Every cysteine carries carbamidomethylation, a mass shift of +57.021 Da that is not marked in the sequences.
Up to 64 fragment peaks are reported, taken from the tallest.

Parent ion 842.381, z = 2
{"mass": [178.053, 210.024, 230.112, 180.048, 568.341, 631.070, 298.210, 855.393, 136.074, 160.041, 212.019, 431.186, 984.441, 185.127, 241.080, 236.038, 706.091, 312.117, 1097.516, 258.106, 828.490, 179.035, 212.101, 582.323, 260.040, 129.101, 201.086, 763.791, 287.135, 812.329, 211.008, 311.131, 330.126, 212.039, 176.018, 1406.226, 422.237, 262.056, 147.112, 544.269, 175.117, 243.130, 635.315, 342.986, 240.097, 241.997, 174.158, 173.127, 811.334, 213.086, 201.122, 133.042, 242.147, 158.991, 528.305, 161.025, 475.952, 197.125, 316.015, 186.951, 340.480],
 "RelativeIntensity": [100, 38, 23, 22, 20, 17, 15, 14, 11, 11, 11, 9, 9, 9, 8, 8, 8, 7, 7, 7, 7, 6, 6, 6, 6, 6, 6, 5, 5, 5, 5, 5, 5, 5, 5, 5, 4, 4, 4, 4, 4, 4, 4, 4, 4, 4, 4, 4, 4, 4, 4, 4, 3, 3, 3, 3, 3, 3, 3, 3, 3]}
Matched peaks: 147.112 -> y1, 635.315 -> y5, 855.393 -> y7, 984.441 -> y8, 1097.516 -> y9, 258.106 -> b2, 129.101 -> y1-H2O, 240.097 -> b2-H2O, 241.080 -> b2-NH3, 311.131 -> b3-H2O, 312.117 -> b3-NH3, 811.334 -> b7-H2O, 812.329 -> b7-NH3, 230.112 -> a2, 330.126 -> EAE internal, 133.042 -> Imm-C(cam), 136.074 -> Imm-Y
Putative peptide: QEAEELEGYCSQLK
Conf.: probable
Molecular formula: C70H110N18O28S
Explained intensity: 24%
Backbone bonds with an ion: 6 of 13
Protein: Testis-specific serine kinase substrate (Tsks, O54887)
Observed mass: 1682.747 Da

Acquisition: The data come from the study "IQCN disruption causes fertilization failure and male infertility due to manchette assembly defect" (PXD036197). The sample was prepared from Mus musculus. Sample details: strain: C57BL/6J; material: testis; time: 8 weeks of age; extract: calmodulin immunoprecipitation eluate. Cleavage enzyme: trypsin. These spectra were measured on Q Exactive HF. The peak lists were processed by MaxQuant, which moves fragments of known charge to their 1+ m/z.